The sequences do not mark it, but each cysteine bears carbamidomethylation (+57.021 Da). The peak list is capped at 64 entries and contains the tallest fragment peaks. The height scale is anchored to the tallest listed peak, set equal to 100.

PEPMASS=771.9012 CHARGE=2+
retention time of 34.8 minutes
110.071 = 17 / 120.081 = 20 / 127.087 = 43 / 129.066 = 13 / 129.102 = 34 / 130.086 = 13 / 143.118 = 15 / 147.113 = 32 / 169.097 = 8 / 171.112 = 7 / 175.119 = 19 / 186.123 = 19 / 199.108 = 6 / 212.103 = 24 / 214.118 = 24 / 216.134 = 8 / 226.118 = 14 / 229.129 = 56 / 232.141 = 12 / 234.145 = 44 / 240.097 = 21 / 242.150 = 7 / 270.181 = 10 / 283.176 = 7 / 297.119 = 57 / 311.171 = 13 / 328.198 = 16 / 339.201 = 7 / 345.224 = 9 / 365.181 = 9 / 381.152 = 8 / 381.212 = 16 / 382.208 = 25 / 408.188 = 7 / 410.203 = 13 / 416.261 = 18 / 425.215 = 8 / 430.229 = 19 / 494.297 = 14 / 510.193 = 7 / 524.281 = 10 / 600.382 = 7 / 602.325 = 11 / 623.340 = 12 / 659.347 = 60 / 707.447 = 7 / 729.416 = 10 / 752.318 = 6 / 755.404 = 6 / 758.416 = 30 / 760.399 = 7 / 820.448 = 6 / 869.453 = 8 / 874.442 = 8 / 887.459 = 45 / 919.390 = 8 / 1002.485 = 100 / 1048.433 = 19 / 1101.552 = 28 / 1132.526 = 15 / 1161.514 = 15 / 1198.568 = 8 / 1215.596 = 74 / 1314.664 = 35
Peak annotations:
m/z 143.118: int LG-CO
m/z 171.112: int LG
m/z 175.119: y1
m/z 186.123: int VN-CO
m/z 212.103: b2-NH3
m/z 214.118: int VN
m/z 229.129: b2
m/z 232.141: y2
m/z 242.150: int ALG
m/z 311.171: b3-NH3
m/z 328.198: b3
m/z 345.224: y3
m/z 416.261: y4
m/z 425.215: b4-NH3
m/z 524.281: b5-NH3
m/z 602.325: y6
m/z 659.347: y7
m/z 758.416: y8
m/z 869.453: y9-H2O
m/z 887.459: y9
m/z 1002.485: y10
m/z 1101.552: y11
m/z 1198.568: b12
m/z 1215.596: y12
m/z 1314.664: y13
First choice: [+43.0058]-GKVNVDEVGGEALGR
Estimated confidence: confident
Alternative assignments: nothing close
PTMs: carbamylation on the N-terminus | Error: +5.2 ppm | Intensity explained: 52% | Bond coverage: 12 of 14 | Neutral mass: 1541.788 Da

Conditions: The sample was taken from Homo sapiens. A draft map of the human proteome built by deep proteomic profiling of 30 histologically normal human samples: 17 adult tissues, 7 fetal tissues and 6 purified primary blood cell types. Each sample was fractionated at protein level (SDS-PAGE gel) or peptide level (basic reversed-phase), and each fraction was analysed by high-resolution LC-MS/MS on two Orbitrap instruments. The experiment used HCD for fragmentation.